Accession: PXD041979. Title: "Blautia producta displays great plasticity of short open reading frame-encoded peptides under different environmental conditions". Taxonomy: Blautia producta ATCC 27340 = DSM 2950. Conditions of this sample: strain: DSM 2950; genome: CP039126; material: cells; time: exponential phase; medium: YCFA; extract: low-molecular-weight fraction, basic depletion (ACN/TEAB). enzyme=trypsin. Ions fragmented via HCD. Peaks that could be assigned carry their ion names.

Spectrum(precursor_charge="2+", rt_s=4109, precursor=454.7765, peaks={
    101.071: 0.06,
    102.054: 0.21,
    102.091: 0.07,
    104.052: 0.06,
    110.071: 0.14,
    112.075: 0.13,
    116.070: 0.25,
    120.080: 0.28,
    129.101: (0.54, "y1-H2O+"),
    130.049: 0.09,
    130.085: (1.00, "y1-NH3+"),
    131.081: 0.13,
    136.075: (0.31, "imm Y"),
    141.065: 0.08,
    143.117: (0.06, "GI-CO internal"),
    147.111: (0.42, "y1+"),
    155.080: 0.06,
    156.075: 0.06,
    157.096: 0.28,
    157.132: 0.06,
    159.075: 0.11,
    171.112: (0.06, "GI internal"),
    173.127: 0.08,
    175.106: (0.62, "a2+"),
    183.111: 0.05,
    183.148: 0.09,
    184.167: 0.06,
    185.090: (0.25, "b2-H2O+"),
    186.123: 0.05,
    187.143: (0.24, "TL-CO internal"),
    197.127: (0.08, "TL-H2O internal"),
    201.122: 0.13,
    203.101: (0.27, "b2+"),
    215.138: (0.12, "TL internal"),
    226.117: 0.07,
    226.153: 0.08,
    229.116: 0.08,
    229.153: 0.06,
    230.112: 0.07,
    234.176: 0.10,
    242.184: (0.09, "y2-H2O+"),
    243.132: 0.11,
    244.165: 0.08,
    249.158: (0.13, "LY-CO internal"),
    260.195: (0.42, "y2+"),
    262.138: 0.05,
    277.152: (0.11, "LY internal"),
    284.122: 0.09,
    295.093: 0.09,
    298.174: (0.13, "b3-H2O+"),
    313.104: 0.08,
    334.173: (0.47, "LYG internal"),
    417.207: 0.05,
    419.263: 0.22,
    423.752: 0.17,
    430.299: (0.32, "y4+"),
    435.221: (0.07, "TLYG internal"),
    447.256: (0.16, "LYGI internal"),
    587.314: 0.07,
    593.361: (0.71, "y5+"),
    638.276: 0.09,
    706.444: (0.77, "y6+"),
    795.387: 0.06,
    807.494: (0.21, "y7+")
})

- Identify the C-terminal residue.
  Lysine, i.e. K.

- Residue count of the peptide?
  Length: 8 residues.

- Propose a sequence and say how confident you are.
  #1 TTLYGILK (confidence 99%)

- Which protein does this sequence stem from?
  Helix-turn-helix transcriptional regulator (GXM18_27260, A0ABX6JF68), residues 30 to 37.

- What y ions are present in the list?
  y1, y2, y4, y5, y6 and y7.

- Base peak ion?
  Identity of m/z 130.085: y1-NH3+ - the last residue (K), charge 1+ after loss of ammonia.